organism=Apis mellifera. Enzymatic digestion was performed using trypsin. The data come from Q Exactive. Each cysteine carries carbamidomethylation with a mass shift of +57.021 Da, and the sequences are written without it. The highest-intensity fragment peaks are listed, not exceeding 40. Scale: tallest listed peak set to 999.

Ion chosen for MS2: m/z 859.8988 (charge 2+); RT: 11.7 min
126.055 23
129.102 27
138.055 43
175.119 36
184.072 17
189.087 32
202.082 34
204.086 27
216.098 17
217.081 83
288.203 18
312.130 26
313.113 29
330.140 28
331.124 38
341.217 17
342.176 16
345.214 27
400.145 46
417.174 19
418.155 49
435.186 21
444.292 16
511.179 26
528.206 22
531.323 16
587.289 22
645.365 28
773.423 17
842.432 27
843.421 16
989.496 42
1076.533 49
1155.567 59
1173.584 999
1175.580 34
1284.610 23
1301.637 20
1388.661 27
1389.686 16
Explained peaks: y11 at 1173.58, b2 at 217.08, y11-H2O at 1155.57, b4 at 418.16, y10 at 1076.53, b4-H2O at 400.15, y9 at 989.50, b3 at 331.12, y1 at 175.12, internal-NS at 202.08, a2 at 189.09, b3-H2O at 313.11, internal-NSQ at 330.14, y6 at 645.37, y13 at 1388.66, internal-NSQ-H2O at 312.13, y12-NH3 at 1284.61, b5-H2O at 528.21, y11++ at 587.29, y12 at 1301.64, internal-SQNS at 417.17, y2 at 288.20, internal-NS-H2O at 184.07, y7 at 773.42, internal-SQ at 216.10, y4 at 444.29, y8-NH3 at 843.42, y5 at 531.32
Top candidate: SENSQPSESQNSGVLR (confidence 0.99)
Mods: none | Molecular formula: C67H111N23O30 | Precursor error: -2.1 ppm | Explained intensity: 86% | Bonds covered: 12 of 15 | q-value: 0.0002 | Taxon: Apis mellifera | Neutral mass: 1717.783 Da